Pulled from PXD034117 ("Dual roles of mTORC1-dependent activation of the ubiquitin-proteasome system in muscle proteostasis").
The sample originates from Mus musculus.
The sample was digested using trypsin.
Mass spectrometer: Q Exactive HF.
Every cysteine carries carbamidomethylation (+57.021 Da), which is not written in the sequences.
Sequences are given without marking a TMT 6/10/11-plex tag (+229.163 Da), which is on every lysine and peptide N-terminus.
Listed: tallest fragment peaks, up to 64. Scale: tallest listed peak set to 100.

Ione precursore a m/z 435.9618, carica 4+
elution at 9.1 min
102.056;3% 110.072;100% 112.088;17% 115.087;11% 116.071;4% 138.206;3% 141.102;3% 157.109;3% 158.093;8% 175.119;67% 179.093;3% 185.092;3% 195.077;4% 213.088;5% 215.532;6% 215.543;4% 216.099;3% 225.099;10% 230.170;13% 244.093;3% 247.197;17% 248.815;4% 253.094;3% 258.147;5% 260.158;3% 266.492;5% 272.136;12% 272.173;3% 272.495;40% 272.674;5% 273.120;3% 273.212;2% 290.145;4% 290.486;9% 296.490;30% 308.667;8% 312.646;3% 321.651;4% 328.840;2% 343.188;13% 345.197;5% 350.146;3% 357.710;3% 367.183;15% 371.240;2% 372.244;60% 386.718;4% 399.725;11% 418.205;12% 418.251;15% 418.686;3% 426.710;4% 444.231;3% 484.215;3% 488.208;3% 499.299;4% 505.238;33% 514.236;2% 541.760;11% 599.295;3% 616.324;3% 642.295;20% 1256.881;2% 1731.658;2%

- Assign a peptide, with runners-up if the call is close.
  1. DRDRDPDHSQDR: 99%

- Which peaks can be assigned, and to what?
  H immonium at 110.072; R-NH3 immonium at 112.088; y(1)-H2O at 157.109; y(1)-NH3 at 158.093; y(1) at 175.119; internal DP-CO at 185.092; internal DP at 213.088; internal SQ at 216.099; internal HS at 225.099; cleaved tag at 230.170; internal QD at 244.093; internal DH at 253.094; b(4)+++ at 258.147; y(2)-H2O at 272.136; y(2)-NH3 at 273.120; y(2) at 290.145; b(5)+++ at 296.490; b(3)++ at 308.667; y(5)-H2O++ at 312.646; y(5)++ at 321.651; b(6)+++ at 328.840; b(1) at 345.197; internal PDH at 350.146; b(7)+++ at 367.183; b(4)++ at 386.718; y(3) at 418.205; y(7)-H2O++ at 418.686; b(5)++ at 444.231; internal DRDP at 484.215; y(4)-NH3 at 488.208; y(4) at 505.238; b(7)-NH3++ at 541.760; b(3)-NH3 at 599.295; b(3) at 616.324; y(5) at 642.295

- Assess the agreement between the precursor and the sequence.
  The calculated m/z comes out at 435.9607, for an error of +2.4 ppm.

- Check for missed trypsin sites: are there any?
  The chain stayed uncut after R2 and R4, which makes 2.

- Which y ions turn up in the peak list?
  y1, y2, y3, y4 and y5.